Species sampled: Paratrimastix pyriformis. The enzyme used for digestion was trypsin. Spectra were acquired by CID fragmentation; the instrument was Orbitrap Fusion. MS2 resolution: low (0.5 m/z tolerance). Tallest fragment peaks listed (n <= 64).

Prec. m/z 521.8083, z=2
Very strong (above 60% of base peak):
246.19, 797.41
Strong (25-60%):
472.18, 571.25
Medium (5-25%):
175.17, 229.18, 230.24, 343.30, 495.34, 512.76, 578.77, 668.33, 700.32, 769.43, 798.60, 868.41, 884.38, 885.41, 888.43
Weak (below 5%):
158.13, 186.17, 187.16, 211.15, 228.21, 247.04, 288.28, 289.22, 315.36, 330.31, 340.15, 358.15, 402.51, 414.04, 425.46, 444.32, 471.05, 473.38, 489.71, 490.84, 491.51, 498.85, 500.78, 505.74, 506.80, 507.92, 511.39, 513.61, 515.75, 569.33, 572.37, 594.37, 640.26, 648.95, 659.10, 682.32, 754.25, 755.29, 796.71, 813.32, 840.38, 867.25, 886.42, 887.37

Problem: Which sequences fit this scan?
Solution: [TMT6plex]-LEPVEAR
How sure: near certain, 99%

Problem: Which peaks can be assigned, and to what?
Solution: 175.17 is y1, 246.19 is y2, 571.25 is y5, 700.32 is y6, 343.30 is b1, 472.18 is b2, 569.33 is b3, 668.33 is b4, 797.41 is b5, 868.41 is b6, 158.13 is y1-NH3, 315.36 is a1, 444.32 is a2, 769.43 is a5, 512.76 is prec-H2O^2, 572.37 is y5 M+1, 798.60 is b5 M+1

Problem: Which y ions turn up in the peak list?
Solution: y1, y2, y5 and y6.

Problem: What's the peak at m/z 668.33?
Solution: m/z 668.33 corresponds to b4, i.e. the first 4 residues (LEPV), charge 1+.